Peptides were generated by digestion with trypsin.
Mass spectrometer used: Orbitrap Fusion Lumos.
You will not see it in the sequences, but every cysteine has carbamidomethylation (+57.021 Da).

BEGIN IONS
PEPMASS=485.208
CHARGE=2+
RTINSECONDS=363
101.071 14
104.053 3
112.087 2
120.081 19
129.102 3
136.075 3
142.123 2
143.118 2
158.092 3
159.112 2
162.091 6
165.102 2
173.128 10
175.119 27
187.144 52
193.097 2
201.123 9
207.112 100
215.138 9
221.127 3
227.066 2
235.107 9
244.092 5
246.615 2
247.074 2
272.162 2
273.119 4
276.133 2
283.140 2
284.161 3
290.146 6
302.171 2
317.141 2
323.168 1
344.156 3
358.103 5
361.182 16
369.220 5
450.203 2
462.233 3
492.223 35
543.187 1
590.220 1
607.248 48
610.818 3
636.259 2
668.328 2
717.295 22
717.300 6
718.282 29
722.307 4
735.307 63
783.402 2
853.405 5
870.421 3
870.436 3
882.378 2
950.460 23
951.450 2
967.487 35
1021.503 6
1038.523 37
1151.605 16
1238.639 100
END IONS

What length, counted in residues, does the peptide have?
8 residues.

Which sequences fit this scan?
SFQDMADR
Match confidence: 99%
Could also be: none

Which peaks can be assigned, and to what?
175.119 = y1, 290.146 = y2, 361.182 = y3, 492.223 = y4, 246.615 = y4(2+), 607.248 = y5, 735.307 = y6, 882.378 = y7, 235.107 = b2, 158.092 = y1-NH3, 273.119 = y2-NH3, 344.156 = y3-NH3, 590.220 = y5-NH3, 717.300 = y6-H2O, 718.282 = y6-NH3, 207.112 = a2, 244.092 = QD internal, 247.074 = DM internal, 276.133 = FQ internal, 101.071 = imm. Q, 104.053 = imm. M, 112.087 = imm. R-NH3, 120.081 = imm. F

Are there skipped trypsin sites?
Zero.

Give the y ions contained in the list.
y1, y2, y3, y4, y5, y6 and y7.